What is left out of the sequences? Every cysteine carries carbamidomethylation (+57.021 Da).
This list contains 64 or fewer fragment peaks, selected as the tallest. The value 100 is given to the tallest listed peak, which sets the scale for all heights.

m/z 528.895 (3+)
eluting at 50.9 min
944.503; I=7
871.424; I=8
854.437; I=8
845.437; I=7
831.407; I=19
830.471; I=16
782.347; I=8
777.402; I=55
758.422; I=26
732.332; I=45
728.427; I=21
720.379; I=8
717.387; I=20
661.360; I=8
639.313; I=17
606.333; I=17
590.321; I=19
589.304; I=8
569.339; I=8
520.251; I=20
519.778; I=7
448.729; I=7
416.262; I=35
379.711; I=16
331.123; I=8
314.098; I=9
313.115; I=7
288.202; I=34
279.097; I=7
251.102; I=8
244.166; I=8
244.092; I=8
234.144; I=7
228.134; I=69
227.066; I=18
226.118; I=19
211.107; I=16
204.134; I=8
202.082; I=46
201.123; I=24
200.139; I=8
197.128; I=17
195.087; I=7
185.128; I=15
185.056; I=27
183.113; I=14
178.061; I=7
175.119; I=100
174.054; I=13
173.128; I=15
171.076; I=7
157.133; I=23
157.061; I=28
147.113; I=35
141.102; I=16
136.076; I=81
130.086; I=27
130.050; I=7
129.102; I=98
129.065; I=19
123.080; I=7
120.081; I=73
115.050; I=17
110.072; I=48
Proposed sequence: SNEDQSM[+15.9949]GNW[+3.9949]QIR (prob. 0.90)
Monoisotopic mass: 1583.6634 Da; Intensity explained: 25%; Bonds covered: 8 of 12; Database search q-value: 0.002; Measured neutral mass: 1583.663 Da; Stretches of unproven order: S1-N2, D4-M7
Identified fragments:
y1: 175.119
b2-NH3: 185.056
b2: 202.082
y2: 288.202
b3-H2O: 313.115
b3-NH3: 314.098
b3: 331.123
y3: 416.262
y4-NH3: 589.304
y4: 606.333
y5: 720.379
y6: 777.402

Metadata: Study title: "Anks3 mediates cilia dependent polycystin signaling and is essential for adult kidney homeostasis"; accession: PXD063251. The specimen is from Mus musculus. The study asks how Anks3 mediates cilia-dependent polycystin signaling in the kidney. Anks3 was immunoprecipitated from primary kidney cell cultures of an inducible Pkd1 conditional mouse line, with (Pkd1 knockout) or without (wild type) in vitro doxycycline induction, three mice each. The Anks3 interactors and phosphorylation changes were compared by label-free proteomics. Anti-Anks3 immunoprecipitation with Protein G magnetic beads; SDS-PAGE, 75 kDa band excised, in-gel reduction, alkylation and trypsin digestion; nanoACQUITY C18 nanoLC, Orbitrap HCD MS/MS, label-free quantitation, triplicate injections. Sample details: strain: Pkd1 flox/flox; Pax8rtTA; TetOCre; material: primary kidney cell culture; extract: anti-Anks3 immunoprecipitate, 75 kDa gel band. Digestion protease: trypsin. Instrument | Q Exactive Plus.